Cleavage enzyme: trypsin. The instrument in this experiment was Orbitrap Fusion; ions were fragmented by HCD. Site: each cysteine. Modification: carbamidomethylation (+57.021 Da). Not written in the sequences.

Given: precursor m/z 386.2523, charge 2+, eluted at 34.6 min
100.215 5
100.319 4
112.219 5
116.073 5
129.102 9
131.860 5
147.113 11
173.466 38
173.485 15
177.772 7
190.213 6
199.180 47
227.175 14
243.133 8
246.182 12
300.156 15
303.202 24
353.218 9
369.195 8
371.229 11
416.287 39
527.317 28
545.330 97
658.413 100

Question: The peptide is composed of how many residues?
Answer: 7 residues.

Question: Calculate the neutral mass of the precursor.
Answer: Multiplying (m/z − 1.00728) by 2 gives a neutral mass of 770.490 Da.

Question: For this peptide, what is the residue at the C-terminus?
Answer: Lysine [K].

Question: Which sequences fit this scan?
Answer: LLELGVK
Chance of being right: 0.99

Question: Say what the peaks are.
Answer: {"147.113": "y1 +K", "246.182": "y2 +V", "303.202": "y3 +G", "416.287": "y4 +L", "545.330": "y5 +E", "658.413": "y6 +L", "227.175": "b2 +LL", "129.102": "y1-H2O", "527.317": "y5-H2O", "199.180": "a2", "243.133": "int. LE", "300.156": "int. ELG"}

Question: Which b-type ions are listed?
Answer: b2.